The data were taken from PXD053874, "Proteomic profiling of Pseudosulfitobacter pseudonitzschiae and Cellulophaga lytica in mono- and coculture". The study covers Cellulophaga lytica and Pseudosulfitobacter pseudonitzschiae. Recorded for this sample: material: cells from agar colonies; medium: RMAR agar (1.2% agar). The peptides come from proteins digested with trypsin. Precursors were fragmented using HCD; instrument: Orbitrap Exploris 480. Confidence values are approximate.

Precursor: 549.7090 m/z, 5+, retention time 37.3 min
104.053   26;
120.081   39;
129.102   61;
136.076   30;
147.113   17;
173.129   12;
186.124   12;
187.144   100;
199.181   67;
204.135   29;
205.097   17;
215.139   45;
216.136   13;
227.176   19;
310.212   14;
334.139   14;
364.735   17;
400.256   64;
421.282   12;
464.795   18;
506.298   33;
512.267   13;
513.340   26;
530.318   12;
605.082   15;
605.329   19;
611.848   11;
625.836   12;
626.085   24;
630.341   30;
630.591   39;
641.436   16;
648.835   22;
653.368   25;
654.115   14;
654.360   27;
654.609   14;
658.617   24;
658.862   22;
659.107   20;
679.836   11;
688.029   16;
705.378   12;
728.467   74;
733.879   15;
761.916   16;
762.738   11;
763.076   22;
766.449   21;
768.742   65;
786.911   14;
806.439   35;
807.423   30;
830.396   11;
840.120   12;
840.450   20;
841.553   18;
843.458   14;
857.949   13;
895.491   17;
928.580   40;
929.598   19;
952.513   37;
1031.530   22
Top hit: ILTLGGKPLHTFEDYMSISKLPVGK [very strong]
Elemental formula: C127H206N30O35S | Theoretical neutral mass: 2743.4983 Da | Bonds covered: 17 of 24 | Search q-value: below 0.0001 | Observed mass: 2743.509 Da
Peak annotations: 104.053 = immonium M, 120.081 = immonium F, 129.102 = y(1)-H2O+, 136.076 = immonium Y, 147.113 = y(1)+, 186.124 = y(2)-H2O+, 187.144 = int LT-CO, 199.181 = a(2)+, 204.135 = y(2)+, 215.139 = int LT, 216.136 = int SK, 227.176 = b(2)+, 310.212 = b(3)-H2O+, 364.735 = y(7)++, 400.256 = y(4)+, 421.282 = y(8)++, 464.795 = y(9)++, 513.340 = y(5)+, 530.318 = y(10)++, 611.848 = y(11)++, 641.436 = y(6)+, 688.029 = y(18)+++, 728.467 = y(7)+, 733.879 = y(13)++, 761.916 = b(14)++, 768.742 = y(21)+++, 806.439 = y(22)+++, 807.423 = y(14)++, 840.120 = y(23)+++, 840.450 = y(23)+++ 13C, 841.553 = y(8)+, 843.458 = b(15)++, 857.949 = y(15)++, 928.580 = y(9)+, 1031.530 = y(18)++